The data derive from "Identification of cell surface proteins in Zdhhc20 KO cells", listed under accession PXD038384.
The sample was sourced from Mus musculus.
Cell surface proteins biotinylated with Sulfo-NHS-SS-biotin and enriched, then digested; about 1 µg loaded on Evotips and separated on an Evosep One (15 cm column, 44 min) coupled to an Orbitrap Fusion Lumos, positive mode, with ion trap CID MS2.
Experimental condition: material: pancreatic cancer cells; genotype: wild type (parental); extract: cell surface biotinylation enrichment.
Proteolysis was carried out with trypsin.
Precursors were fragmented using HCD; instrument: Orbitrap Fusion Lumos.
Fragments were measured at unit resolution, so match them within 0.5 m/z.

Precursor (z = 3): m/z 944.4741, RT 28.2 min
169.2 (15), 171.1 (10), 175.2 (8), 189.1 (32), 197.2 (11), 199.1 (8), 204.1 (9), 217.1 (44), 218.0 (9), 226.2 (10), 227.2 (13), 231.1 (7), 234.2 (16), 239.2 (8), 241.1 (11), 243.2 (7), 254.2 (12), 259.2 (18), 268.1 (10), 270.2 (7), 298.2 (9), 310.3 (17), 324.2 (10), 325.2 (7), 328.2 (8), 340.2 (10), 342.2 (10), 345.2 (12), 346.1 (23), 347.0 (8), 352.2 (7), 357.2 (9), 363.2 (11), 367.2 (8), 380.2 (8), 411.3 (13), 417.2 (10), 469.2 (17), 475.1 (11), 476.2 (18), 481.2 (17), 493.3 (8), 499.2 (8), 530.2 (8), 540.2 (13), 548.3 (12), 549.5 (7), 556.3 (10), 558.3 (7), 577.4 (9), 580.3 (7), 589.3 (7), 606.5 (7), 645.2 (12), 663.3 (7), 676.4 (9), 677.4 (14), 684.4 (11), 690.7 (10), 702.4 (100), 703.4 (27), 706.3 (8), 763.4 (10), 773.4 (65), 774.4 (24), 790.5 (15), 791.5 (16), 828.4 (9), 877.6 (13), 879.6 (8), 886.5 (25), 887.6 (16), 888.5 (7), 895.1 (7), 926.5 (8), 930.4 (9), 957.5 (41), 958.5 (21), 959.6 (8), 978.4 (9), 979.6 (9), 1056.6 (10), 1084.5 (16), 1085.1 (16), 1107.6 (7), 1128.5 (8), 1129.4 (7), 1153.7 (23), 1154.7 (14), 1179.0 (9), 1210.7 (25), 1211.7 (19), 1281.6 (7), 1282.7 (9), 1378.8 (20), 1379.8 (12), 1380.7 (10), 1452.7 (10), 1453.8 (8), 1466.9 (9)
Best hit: SEEETSPLVTHQNPAGPVAIAPELESK isolated at M+1
Estimated confidence: moderate
Observed mass: 2830.400 Da (M+1 peak)
Fragment assignments: 702.4 (y6); 773.4 (y7); 217.1 (b2); 957.5 (y9); 189.1 (a2); 703.4 (y6 isotope); 886.5 (y8); 1210.7 (y12); 774.4 (y7 isotope); 1153.7 (y11); 346.1 (b3); 958.5 (y9 isotope); 1378.8 (y14); 1211.7 (y12 isotope); 476.2 (y4); 234.2 (y2); 887.6 (y8 isotope); 1084.5 (y21^2+); 1154.7 (y11 isotope); 1379.8 (y14 isotope); 645.2 (b6-H2O); 345.2 (y3-H2O); 363.2 (y3); 475.1 (b4); 684.4 (y6-H2O); 1452.7 (b13); 1056.6 (y10); 577.4 (y11^2+); 979.6 (y19^2+); 1179.0 (y23^2+); 1453.8 (b13 isotope); 1128.5 (y22^2+); 199.1 (b2-H2O); 1281.6 (y13); 558.3 (b5-H2O); 663.3 (b6); 352.2 (y6^2+)